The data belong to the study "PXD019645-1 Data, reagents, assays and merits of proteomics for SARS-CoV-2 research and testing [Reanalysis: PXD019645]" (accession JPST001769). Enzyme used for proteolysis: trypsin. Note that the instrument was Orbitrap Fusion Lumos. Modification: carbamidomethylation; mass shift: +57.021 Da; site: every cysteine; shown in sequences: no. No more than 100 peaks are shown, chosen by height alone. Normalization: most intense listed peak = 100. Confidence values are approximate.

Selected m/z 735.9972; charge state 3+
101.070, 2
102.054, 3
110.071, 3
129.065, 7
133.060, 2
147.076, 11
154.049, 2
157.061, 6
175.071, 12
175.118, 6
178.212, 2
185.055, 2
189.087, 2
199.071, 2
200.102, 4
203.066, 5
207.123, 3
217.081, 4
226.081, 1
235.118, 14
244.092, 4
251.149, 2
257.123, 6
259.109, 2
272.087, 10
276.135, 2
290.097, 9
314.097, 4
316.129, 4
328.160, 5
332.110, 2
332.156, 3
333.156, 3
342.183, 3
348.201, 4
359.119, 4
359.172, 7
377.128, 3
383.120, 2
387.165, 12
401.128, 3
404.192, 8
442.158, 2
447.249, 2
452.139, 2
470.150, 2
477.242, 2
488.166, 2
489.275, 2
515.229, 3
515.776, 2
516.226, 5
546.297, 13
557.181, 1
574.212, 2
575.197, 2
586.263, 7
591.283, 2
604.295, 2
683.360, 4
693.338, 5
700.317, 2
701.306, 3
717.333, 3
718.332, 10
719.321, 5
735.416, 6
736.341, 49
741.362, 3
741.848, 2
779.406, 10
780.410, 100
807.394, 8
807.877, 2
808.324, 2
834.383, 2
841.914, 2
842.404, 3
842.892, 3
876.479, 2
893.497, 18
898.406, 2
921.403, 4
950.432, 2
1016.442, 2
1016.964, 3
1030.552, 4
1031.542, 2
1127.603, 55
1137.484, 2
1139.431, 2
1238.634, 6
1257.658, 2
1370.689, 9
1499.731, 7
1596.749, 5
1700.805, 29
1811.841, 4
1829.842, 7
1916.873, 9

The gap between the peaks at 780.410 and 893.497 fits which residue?
gap=113.087; residue=leucine or isoleucine (L/I); residue mass=113.084

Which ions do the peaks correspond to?
175.118: y1 +R | 489.275: y4 +VSQ | 546.297: y5 +G | 683.360: y6 +H | 342.183: y6^2 | 780.410: y7 +P | 893.497: y8 +L | 447.249: y8^2 | 1030.552: y9 +H | 515.776: y9^2 | 1127.603: y10 +P | 1370.689: y12 +NE | 1499.731: y13 +E | 807.394: y14^2 +N | 1700.805: y15 +S | 1829.842: y16 +E | 1916.873: y17 +S | 175.071: b2 +SS | 290.097: b3 +D | 377.128: b4 +S | 1016.442: b19^2 | 876.479: y8-17 | 1238.634: y11-18 | 741.362: y13-18^2 | 741.848: y13-17^2 | 1596.749: y14-17 | 842.404: y15-17^2 | 1811.841: y16-18 | 950.432: y17-17^2 | 157.061: b2-18 | 272.087: b3-18 | 359.119: b4-18 | 488.166: b5-18 | 575.197: b6-18 | 147.076: a2 | 185.055: SD-18 internal | 189.087: SE-28 internal | 199.071: SE-18 internal | 203.066: SD internal | 207.123: PH-28 internal | 217.081: SE internal | 226.081: NE-18 internal | 235.118: PH internal | 244.092: NE internal | 251.149: HL internal | 314.097: DSE-18 internal | 332.110: DSE internal | 348.201: PHL internal | 477.242: EPHL internal | 101.070: imm. Q | 102.054: imm. E | 110.071: imm. H

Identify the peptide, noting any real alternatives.
SSDSESNENEPHLPHGVSQR
Certainty: very high, 99%
Could also be: n/a

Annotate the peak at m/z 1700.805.
Ion y15 is the peak at m/z 1700.805: the last 15 residues (SNENEPHLPHGVSQR), charge 1+.